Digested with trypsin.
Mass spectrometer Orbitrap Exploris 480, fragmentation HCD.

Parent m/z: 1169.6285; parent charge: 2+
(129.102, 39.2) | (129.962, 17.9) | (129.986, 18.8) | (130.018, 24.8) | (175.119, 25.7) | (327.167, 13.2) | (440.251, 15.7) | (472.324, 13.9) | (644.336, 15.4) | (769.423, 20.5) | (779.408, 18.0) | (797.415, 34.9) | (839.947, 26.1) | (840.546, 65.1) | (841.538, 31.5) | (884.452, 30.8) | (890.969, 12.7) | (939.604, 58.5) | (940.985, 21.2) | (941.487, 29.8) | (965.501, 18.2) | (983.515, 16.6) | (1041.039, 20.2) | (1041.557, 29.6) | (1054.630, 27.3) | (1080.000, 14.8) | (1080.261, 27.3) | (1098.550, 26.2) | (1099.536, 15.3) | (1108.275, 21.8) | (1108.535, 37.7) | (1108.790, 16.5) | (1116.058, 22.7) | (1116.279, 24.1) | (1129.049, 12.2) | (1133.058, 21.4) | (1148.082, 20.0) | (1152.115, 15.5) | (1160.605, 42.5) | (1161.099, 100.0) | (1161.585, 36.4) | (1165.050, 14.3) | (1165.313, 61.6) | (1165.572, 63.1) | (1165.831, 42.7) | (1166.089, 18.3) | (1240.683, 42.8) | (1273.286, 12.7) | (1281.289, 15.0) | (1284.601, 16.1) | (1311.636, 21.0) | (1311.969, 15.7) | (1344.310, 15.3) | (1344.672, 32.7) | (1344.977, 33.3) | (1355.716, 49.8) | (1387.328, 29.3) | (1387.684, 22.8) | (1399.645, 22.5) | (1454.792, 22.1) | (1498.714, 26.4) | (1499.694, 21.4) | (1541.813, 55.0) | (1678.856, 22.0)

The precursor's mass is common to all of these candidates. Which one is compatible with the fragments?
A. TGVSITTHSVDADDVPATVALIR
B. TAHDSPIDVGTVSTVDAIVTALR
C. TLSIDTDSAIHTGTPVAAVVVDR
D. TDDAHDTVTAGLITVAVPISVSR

Choice A (TGVSITTHSVDADDVPATVALIR). A count of matched b and y ions gives 20 for A, 1 for B, 1 for C and 1 for D.

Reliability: 0.90
Marked peaks:
- parent-NH3^2, 1161.099
- y8, 840.546
- y9, 939.604
- y15, 1541.813
- y13, 1355.716
- y12, 1240.683
- parent-H2O^2, 1160.605
- b8, 797.415
- b9, 884.452
- y18^2 M+1, 941.487
- y10, 1054.630
- b15, 1498.714
- b11, 1098.550
- y16^2, 839.947
- y1, 175.119
- b14, 1399.645
- y14, 1454.792
- y16, 1678.856
- y18^2, 940.985
- a8, 769.423
- y20^2, 1041.039
- b10-H2O, 965.501
- b8-H2O, 779.408
- b10, 983.515
- b13, 1284.601
- b5-H2O, 440.251
- y4, 472.324
- b4-H2O, 327.167